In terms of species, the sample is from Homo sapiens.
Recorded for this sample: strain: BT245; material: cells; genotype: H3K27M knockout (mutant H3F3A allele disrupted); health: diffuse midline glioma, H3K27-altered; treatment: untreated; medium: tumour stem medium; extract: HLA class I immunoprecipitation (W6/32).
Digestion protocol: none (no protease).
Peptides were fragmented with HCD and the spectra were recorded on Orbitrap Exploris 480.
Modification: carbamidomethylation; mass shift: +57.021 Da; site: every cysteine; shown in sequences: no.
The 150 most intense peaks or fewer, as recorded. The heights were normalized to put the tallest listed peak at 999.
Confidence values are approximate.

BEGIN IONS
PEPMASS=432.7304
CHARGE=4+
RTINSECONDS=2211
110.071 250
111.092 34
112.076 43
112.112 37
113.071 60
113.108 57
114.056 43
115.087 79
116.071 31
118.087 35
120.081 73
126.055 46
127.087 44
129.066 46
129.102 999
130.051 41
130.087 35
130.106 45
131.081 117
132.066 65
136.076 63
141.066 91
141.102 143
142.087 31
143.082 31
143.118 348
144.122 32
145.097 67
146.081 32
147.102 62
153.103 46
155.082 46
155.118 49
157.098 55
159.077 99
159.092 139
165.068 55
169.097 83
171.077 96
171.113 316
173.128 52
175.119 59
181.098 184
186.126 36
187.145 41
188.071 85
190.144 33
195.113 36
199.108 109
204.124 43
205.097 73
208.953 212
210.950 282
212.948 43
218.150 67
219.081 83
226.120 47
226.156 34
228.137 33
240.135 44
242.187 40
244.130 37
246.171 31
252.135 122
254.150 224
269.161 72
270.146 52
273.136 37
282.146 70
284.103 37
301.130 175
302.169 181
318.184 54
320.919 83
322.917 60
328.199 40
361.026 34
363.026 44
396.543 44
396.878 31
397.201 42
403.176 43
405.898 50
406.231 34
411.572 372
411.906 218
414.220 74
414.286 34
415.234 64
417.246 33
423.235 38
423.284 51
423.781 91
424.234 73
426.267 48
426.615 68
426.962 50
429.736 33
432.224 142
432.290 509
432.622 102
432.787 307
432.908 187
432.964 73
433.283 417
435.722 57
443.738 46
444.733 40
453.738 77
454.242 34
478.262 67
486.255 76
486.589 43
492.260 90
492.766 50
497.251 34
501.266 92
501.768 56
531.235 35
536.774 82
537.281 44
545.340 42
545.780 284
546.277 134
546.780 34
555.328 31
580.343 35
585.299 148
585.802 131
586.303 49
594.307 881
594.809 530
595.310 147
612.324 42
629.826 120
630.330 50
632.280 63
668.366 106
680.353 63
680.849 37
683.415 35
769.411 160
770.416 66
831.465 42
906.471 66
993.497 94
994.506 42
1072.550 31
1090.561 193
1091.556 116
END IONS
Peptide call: GTIPTAPPSHTGRHLW
Certainty: 0.99
Precursor error: +1.2 ppm
Intensity explained: 35%
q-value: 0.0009
Protein match: G-protein coupled receptor family C group 5 member B (GPRC5B, Q9NZH0)
Measured neutral mass: 1726.892 Da
Order not fixed by the main ion series: G1-T2, G12-H14
Peaks accounted for:
m/z 110.071: Imm-H
m/z 131.081: a2+
m/z 141.066: b2-H2O+
m/z 159.077: b2+
m/z 159.092: Imm-W
m/z 205.097: y1+
m/z 252.135: internal PTA-H2O
m/z 254.150: b3-H2O+
m/z 270.146: internal PTA
m/z 282.146: internal PPS
m/z 318.184: y2+
m/z 396.543: y10+++
m/z 396.878: y10+++ isotope
m/z 444.733: y7-H2O++
m/z 453.738: y7++
m/z 454.242: y7++ isotope
m/z 486.255: y13+++
m/z 486.589: y13+++ isotope
m/z 497.251: y8++
m/z 536.774: y9-H2O++
m/z 545.780: y9++
m/z 546.277: y9++ isotope
m/z 546.780: y9++ 2nd isotope
m/z 585.299: y10-H2O++
m/z 585.802: y10-H2O++ isotope
m/z 586.303: y10-H2O++ 2nd isotope
m/z 594.307: y10++
m/z 594.809: y10++ isotope
m/z 595.310: y10++ 2nd isotope
m/z 629.826: y11++
m/z 630.330: y11++ isotope
m/z 668.366: y5+
m/z 680.353: y12++
m/z 680.849: y12++ isotope
m/z 769.411: y6+
m/z 770.416: y6+ isotope
m/z 906.471: y7+
m/z 993.497: y8+
m/z 994.506: y8+ isotope
m/z 1072.550: y9-H2O+
m/z 1090.561: y9+
m/z 1091.556: y9+ isotope